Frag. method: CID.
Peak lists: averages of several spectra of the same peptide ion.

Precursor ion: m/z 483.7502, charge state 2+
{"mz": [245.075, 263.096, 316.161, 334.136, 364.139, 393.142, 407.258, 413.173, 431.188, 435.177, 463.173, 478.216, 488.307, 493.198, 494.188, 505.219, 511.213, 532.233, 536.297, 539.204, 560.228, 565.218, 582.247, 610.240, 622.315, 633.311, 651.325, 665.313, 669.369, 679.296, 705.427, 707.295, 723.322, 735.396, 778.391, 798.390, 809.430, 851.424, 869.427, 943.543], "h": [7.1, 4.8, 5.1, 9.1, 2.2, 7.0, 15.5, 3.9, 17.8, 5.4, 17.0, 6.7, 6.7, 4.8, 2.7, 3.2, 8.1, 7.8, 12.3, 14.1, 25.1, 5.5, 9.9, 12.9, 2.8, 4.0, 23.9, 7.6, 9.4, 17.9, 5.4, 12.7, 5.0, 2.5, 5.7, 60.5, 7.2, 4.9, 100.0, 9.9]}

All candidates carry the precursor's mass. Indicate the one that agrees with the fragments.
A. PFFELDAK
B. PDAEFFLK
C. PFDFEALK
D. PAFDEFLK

D (PAFDEFLK).

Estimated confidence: 99%
Assigned peaks: 245.075: internal DE; 263.096: internal FD; 316.161: b3; 334.136: internal AFD; 407.258: y3; 413.173: b4-H2O; 431.188: b4; 463.173: internal AFDE; 505.219: internal DEFL; 532.233: a5; 536.297: y4; 539.204: internal FDEF; 560.228: b5; 633.311: y5-H2O; 651.325: y5; 679.296: a6; 707.295: b6; 798.390: y6; 851.424: y7-H2O; 869.427: y7